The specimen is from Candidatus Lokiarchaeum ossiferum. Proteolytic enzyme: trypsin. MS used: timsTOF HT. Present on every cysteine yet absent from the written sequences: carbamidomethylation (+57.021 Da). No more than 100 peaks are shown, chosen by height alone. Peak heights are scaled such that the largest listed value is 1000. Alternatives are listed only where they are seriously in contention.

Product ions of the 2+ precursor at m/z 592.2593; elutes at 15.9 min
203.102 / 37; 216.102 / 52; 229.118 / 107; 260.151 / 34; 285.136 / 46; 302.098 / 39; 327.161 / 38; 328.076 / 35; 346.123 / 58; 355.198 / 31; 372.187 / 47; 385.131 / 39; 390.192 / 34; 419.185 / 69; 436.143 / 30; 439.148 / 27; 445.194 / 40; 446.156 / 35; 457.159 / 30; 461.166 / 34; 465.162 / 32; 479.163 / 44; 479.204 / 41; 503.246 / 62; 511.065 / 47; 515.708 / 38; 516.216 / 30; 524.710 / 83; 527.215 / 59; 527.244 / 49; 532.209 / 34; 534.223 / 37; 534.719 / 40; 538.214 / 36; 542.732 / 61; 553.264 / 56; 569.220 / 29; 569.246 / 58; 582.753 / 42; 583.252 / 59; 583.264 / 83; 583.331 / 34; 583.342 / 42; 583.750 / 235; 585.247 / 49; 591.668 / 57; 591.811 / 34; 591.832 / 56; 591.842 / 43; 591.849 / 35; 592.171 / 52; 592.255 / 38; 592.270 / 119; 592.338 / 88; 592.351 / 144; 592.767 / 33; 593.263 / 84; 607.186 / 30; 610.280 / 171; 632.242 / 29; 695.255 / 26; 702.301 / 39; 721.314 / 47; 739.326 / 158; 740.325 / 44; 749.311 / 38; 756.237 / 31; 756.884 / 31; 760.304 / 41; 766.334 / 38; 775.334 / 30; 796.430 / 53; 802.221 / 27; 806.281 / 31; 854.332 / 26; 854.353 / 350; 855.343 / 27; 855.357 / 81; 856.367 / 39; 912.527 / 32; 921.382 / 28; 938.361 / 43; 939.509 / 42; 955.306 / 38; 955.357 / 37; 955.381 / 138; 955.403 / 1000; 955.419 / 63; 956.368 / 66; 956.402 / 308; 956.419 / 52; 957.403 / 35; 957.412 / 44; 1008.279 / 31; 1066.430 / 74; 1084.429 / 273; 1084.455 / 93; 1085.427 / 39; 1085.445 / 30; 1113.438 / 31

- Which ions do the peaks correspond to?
  y3+ 390.192, y4+ 553.264, y5+ 610.280, y6+ 739.326, y7+ 854.353, y8+ 955.403, y9+ 1084.455, y9++ 542.732, b2+ 229.118, b4+ 445.194, y3-H2O+ 372.187, y6-H2O+ 721.314, y8-NH3+ 938.361, y9-H2O+ 1066.430, y9-NH3++ 534.223, precursor-H2O++ 583.252, precursor-NH3++ 583.750, internal-DEG 302.098, internal-ETD 346.123, internal-DEGY 465.162, y6+ 13C 740.325, y7+ 13C 855.357, y7+ 13C2 856.367, y8+ 13C 956.402, y8+ 13C2 957.403, y8+ 13C2 957.412

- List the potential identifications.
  {"VETDEGYENK": 0.99}

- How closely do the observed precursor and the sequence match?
  The theoretical value, m/z 592.2593, yields a relative error of 0.0 ppm.